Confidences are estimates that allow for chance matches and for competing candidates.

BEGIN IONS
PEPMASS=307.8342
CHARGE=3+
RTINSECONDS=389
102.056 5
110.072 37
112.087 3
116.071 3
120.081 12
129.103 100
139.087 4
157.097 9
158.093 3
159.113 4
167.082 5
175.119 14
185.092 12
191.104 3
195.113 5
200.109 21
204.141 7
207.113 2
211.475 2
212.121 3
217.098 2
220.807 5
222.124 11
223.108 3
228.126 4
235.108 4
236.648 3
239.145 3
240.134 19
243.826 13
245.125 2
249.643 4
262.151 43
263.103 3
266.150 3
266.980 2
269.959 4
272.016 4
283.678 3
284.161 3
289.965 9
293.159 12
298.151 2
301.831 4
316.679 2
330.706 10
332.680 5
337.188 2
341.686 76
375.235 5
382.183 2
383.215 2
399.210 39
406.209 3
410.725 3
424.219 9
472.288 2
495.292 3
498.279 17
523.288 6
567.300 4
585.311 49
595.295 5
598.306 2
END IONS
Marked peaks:
ion	m/z
imm. H	110.072
imm. R-NH3	112.087
internal PS-CO	157.097
y1-NH3+	158.093
internal PS-H2O	167.082
y1+	175.119
internal PS	185.092
y3-H2O++	191.104
y3++	200.109
b2-H2O+	222.124
b2-NH3+	223.108
y6+++	228.126
b2+	240.134
y2-NH3+	245.125
y4++	249.643
y2+	262.151
internal PSV-H2O	266.150
internal PSV	284.161
y5++	293.159
prec-H2O+++	301.831
y6-H2O++	332.680
b3+	337.188
y6++	341.686
y3-NH3+	382.183
y3+	399.210
b4-H2O+	406.209
b4+	424.219
a5+	495.292
y4+	498.279
b5+	523.288
y5-H2O+	567.300
y5+	585.311
Likeliest peptide: [Gln->pyro-Glu]-QKPSVHSR [90%]
PTMs: cyclisation to pyroglutamate on the N-terminus | Chemical formula: C39H64N14O12 | Theoretical neutral mass: 920.4828 Da | Precursor mass error: -2.2 ppm | From protein: YTH domain-containing protein 1 (YTHDC1, Q96MU7) | Location: 60-67 | Species: Homo sapiens | Order not shown by the fragments: Q1-K2

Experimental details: The sample comes from Homo sapiens. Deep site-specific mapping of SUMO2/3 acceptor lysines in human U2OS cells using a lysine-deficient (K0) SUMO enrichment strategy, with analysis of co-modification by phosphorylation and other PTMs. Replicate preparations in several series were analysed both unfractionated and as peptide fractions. Enzyme: trypsin. Note that fragmentation was by HCD.